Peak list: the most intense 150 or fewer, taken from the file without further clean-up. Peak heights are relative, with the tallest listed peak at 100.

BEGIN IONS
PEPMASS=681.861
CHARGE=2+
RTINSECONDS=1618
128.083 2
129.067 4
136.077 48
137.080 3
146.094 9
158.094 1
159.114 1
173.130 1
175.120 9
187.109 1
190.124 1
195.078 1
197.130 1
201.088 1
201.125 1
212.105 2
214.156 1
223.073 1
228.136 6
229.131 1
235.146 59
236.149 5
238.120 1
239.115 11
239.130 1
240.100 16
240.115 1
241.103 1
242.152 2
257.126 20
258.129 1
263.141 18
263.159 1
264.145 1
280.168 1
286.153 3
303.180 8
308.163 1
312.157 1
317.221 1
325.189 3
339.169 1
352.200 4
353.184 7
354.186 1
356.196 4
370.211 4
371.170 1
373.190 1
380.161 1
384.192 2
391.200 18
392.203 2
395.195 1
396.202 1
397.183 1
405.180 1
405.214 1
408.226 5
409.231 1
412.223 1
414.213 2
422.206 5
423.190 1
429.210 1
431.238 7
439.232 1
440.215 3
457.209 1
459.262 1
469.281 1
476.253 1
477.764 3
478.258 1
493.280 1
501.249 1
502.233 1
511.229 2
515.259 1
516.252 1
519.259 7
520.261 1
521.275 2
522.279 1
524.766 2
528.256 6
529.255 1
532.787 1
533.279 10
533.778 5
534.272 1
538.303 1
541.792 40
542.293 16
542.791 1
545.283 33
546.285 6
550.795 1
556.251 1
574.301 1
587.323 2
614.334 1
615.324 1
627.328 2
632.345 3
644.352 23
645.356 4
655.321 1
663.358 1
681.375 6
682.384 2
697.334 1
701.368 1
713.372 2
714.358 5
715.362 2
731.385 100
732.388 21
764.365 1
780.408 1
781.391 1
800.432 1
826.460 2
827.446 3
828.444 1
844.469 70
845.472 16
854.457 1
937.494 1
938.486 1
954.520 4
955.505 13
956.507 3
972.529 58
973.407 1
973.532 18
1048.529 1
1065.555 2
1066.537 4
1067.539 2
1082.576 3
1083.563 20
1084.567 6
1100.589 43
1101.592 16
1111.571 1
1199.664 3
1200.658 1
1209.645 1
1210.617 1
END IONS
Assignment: YVQQLSVNQQR
Estimated probability: 0.99
Next best: nothing close
Modifications: none
Calculated monoisotopic mass: 1361.7052 Da
Explained intensity: 84%
Bonds covered: 10 of 10
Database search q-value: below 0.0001
Precursor neutral mass: 1361.707 Da
Order not fixed by the main ion series: none
Peak annotations:
  136.08 immonium Y
  137.08 immonium Y iso1
  158.09 y(1)-NH3+
  159.11 SV-CO internal
  173.13 LS-CO internal
  175.12 y(1)+
  187.11 SV internal
  201.13 LS internal
  214.16 QL-CO internal
  228.14 VQ internal
  229.13 QQ-CO internal
  235.15 a(2)+
  236.15 a(2)+ iso1
  242.15 QL internal
  257.13 QQ internal
  258.13 QQ internal iso1
  263.14 b(2)+
  264.15 b(2)+ iso1
  286.15 y(2)-NH3+
  303.18 y(2)+
  356.20 VQQ internal
  370.21 QQL internal
  371.17 NQQ internal
  373.19 b(3)-H2O+
  391.20 b(3)+
  392.20 b(3)+ iso1
  414.21 y(3)-NH3+
  429.21 SVNQ internal
  431.24 y(3)+
  469.28 VQQL internal
  477.76 y(8)-H2O++
  478.26 y(8)-NH3++
  501.25 b(4)-H2O+
  502.23 b(4)-NH3+
  519.26 b(4)+
  520.26 b(4)+ iso1
  528.26 y(4)-NH3+
  529.26 y(4)-NH3+ iso1
  541.79 y(9)-H2O++
  542.29 y(9)-H2O++ iso1
  542.79 y(9)-H2O++ iso2
  545.28 y(4)+
  546.29 y(4)+ iso1
  550.80 y(9)++
  614.33 b(5)-H2O+
  615.32 b(5)-NH3+
  627.33 y(5)-NH3+
  632.35 b(5)+
  644.35 y(5)+
  645.36 y(5)+ iso1
  701.37 b(6)-H2O+
  713.37 y(6)-H2O+
  714.36 y(6)-NH3+
  715.36 y(6)-NH3+ iso1
  731.39 y(6)+
  732.39 y(6)+ iso1
  800.43 b(7)-H2O+
  826.46 y(7)-H2O+
  827.45 y(7)-NH3+
  828.44 y(7)-NH3+ iso1
  844.47 y(7)+
  845.47 y(7)+ iso1
  954.52 y(8)-H2O+
  955.51 y(8)-NH3+
  956.51 y(8)-NH3+ iso1
  972.53 y(8)+
  973.53 y(8)+ iso1
  1082.58 y(9)-H2O+
  1083.56 y(9)-NH3+
  1084.57 y(9)-NH3+ iso1
  1100.59 y(9)+
  1101.59 y(9)+ iso1
  1199.66 y(10)+
  1200.66 y(10)+ iso1

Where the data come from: Peptides were generated by digestion with trypsin. Instrument: Orbitrap Exploris 480, HCD.